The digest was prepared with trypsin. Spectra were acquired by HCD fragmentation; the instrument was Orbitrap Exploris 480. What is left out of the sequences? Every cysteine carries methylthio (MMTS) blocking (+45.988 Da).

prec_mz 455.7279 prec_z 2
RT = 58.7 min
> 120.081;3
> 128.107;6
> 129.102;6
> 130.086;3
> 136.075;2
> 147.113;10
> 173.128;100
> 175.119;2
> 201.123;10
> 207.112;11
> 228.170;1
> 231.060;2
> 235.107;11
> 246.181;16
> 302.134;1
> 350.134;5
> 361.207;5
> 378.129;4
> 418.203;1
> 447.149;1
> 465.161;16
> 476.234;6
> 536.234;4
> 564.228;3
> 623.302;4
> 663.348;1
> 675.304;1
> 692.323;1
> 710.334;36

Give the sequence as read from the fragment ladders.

Since the precursor at m/z 455.7279 has charge 2+, its neutral mass is 909.441 Da.

y series (read from the C-terminus; start 19.018, water plus a proton):
y1 147.113: +128.095 = K
y2 246.181: +99.068 = V
y3 361.207: +115.026 = D
y4 476.234: +115.027 = D
y5 623.302: +147.068 = F
y6 710.334: +87.032 = S
Interval from the last y ion to the full peptide (MH+): 200.11 = a gap (could be L/I + S, or T + V, in either order)

Together the steps give {200.11}SFDDVK, with each open stretch written as its mass.

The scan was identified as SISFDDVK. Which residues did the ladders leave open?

- SI: calculated 200.116, observed 200.11
Its calculated mass is 909.444 Da, and the precursor gives 909.441.

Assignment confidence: near certain, 99%
Marked peaks: y(1) 147.11 | y(2) 246.18 | y(3) 361.21 | y(4) 476.23 | y(5) 623.30 | y(6) 710.33 | b(2) 201.12 | y(1)-H2O 129.10 | y(1)-NH3 130.09 | y(2)-H2O 228.17 | y(6)-H2O 692.32 | a(2) 173.13 | int(SF-CO) 207.11 | int(DD) 231.06 | int(SF) 235.11 | int(SFD) 350.13 | int(FDD) 378.13 | int(SFDD) 465.16 | immonium F 120.08